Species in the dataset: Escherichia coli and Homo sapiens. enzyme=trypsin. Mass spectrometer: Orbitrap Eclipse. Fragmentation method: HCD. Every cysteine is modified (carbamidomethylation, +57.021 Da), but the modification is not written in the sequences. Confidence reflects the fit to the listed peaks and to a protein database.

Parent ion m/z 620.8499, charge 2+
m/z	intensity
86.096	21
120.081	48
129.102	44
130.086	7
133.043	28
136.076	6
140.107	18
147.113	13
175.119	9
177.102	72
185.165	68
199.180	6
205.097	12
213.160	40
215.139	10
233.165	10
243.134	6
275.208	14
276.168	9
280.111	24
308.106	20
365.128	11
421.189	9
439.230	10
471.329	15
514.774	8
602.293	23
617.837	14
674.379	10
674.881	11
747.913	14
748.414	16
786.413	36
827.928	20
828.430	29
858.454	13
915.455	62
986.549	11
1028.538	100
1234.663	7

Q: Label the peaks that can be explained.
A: 175.12 = y_1 | 276.17 = y_2 | 439.23 = y_3 | 602.29 = y_4 | 786.41 = y_5 | 915.46 = y_6 | 1028.54 = y_7 | 514.77 = y_7++ | 213.16 = b_2 | 185.17 = a_2 | 215.14 = int(IE-CO) | 243.13 = int(IE) | 86.10 = imm L/I | 136.08 = imm Y

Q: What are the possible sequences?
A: VIIEK[Propionyl]YYTR - probable, 90%

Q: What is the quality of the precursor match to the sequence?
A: Theory gives m/z 620.8504; the error is then -0.9 ppm.